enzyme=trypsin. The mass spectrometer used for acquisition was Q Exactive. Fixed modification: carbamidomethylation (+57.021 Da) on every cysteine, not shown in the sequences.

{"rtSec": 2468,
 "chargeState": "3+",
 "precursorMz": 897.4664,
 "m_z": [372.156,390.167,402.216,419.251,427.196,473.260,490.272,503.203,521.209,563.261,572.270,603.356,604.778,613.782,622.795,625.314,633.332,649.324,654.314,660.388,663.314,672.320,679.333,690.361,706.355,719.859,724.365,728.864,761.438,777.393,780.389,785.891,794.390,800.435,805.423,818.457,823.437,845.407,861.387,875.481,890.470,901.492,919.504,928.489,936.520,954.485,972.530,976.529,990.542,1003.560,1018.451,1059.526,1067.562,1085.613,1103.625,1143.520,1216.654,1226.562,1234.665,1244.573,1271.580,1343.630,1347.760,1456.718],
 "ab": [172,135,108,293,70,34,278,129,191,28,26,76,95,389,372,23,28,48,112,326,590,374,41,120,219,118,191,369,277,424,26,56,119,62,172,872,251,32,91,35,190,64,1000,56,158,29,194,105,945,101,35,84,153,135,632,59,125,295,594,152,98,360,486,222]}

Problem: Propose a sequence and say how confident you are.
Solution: EM(ox)LMPKDPNATVIMLATGTGIAPFR
Certainty: 0.85
Other candidates: EMLM(ox)PKDPNATVIMLATGTGIAPFR (prob. 0.15)
The doubt is over which residue is modified.

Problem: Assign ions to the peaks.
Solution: b3-H2O+ 372.156 | b3+ 390.167 | y3-NH3+ 402.216 | y4-NH3+ 473.260 | y4+ 490.272 | b4-H2O+ 503.203 | b4+ 521.209 | b10-H2O++ 563.261 | b10++ 572.270 | y5+ 603.356 | b11-H2O++ 613.782 | b11++ 622.795 | y6+ 660.388 | b12-H2O++ 663.314 | b12++ 672.320 | b13-H2O++ 719.859 | b13++ 728.864 | y7+ 761.438 | b14++ 794.390 | y8-H2O+ 800.435 | y8+ 818.457 | b7+ 861.387 | y9-H2O+ 901.492 | y9+ 919.504 | y10-H2O+ 972.530 | y10+ 990.542 | y11-H2O+ 1085.613 | y11+ 1103.625 | b10+ 1143.520 | y12-H2O+ 1216.654 | b11-H2O+ 1226.562 | y12+ 1234.665 | b11+ 1244.573 | b12+ 1343.630 | y13+ 1347.760 | b13+ 1456.718

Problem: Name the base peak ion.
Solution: At m/z 919.504: y9+, corresponding to the last 9 residues (TGTGIAPFR), charge 1+.

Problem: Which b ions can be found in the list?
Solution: b3, b4, b7, b10, b11, b12, b13 and b14.